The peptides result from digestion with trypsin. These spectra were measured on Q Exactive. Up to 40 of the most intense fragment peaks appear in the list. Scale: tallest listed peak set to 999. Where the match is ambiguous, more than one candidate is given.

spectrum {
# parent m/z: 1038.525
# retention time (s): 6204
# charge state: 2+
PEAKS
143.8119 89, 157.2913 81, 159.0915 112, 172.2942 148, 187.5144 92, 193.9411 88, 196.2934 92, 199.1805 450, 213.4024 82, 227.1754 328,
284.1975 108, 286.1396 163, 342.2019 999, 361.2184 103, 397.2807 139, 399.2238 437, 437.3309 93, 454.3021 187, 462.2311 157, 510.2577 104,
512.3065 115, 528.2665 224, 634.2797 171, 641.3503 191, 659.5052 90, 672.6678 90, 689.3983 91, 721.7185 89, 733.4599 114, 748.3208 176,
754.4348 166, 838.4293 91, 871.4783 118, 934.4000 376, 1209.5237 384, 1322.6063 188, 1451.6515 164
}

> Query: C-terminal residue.
Lysine [K].

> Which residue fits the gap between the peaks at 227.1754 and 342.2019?
The gap comes to 115.0265. The residue that fits is aspartate (D), residue mass 115.0269.

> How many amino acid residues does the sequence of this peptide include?
Peptide length = 18 residues.

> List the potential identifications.
  IIDLGLEIFQWNGDNSNK [confident, 99%]

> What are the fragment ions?
159.0915 = W immonium, 199.1805 = a2, 227.1754 = b2, 284.1975 = int(LGL), 286.1396 = int(DLG), 342.2019 = b3, 399.2238 = int(IDLG), 462.2311 = y4, 512.3065 = b5, 634.2797 = y6, 748.3208 = y7, 754.4348 = b7, 934.4000 = y8, 1209.5237 = y10, 1322.6063 = y11, 1451.6515 = y12

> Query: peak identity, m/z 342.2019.
The peak at m/z 342.2019 is assigned to b3, which represents the first 3 residues (IID), charge 1+.

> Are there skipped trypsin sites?
There are none.

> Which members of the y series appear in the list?
y4, y6, y7, y8, y10, y11 and y12.

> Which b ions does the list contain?
b2, b3, b5 and b7.